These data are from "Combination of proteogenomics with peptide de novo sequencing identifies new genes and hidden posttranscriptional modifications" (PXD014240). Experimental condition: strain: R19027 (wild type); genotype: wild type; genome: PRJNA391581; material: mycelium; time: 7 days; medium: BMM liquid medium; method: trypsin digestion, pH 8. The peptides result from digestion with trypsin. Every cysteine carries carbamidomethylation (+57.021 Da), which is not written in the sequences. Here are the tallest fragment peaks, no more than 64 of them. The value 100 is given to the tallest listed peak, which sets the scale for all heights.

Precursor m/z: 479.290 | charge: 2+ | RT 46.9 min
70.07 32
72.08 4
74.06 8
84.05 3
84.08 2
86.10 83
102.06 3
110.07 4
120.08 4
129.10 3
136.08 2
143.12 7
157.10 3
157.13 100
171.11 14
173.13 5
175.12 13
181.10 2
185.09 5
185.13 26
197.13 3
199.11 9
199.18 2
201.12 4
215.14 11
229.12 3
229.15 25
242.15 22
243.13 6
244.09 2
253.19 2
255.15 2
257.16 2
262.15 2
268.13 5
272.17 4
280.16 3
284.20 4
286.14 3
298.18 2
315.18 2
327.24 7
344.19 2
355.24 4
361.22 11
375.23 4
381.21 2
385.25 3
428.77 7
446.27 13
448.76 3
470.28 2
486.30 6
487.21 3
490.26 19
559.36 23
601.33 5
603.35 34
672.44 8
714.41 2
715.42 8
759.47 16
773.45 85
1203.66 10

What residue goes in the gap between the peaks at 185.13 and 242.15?
The gap is 57.02, which matches glycine (G), residue mass 57.02.

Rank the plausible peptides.
AIGLLESVR (prob. 0.99)

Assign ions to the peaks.
72.08 V immonium, 84.05 E-H2O immonium, 86.10 L/I immonium, 102.06 E immonium, 143.12 internal IG-CO, 157.13 a2, 171.11 internal IG, 175.12 y1, 185.13 b2, 215.14 internal LE-CO, 242.15 b3, 243.13 internal LE, 257.16 y2-NH3, 284.20 internal IGL, 327.24 a4, 344.19 y3-NH3, 355.24 b4, 361.22 y3, 470.28 prec-H2O^2, 490.26 y4, 603.35 y5, 773.45 y7

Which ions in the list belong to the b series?
b2, b3 and b4.

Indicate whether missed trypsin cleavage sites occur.
No missed cleavages.

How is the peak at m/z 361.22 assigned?
At m/z 361.22 the ion is y3, which denotes the last 3 residues (SVR), charge 1+.

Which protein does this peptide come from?
Tetratricopeptide repeat protein 1 (SMACR_08103, A0A8S8ZQF8), residues 483 to 491.